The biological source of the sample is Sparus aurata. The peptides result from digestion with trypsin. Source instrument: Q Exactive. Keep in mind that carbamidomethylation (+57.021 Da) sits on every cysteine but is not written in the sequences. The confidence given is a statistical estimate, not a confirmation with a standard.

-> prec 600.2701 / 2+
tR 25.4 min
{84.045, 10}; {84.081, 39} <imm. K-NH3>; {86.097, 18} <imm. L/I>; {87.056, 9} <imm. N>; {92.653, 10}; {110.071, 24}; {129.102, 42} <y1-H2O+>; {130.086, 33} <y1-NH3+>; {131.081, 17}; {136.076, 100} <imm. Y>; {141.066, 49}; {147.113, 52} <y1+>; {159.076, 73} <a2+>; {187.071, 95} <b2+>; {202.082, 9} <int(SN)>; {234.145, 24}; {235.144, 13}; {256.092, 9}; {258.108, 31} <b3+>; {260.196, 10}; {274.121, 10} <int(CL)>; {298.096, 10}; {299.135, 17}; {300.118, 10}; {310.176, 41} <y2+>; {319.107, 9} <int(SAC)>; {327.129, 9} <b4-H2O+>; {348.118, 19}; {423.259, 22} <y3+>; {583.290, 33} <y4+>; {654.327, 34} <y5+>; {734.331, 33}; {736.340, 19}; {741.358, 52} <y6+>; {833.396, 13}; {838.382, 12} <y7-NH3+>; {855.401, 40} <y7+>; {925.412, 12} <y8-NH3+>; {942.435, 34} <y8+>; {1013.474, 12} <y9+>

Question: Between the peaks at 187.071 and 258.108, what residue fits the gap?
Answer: Gap of 71.037 observed, consistent with residue mass 71.037 for alanine (A).

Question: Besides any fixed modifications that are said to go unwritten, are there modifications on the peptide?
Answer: Nope.

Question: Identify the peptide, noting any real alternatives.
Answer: ADASNSACLYK
Reliability: 0.99

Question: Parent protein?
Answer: Macrophage-capping protein (CAPG, A0A671VU84), residues 255 to 265.

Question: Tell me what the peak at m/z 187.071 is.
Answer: The peak at m/z 187.071 is b2+: the first 2 residues (AD), charge 1+.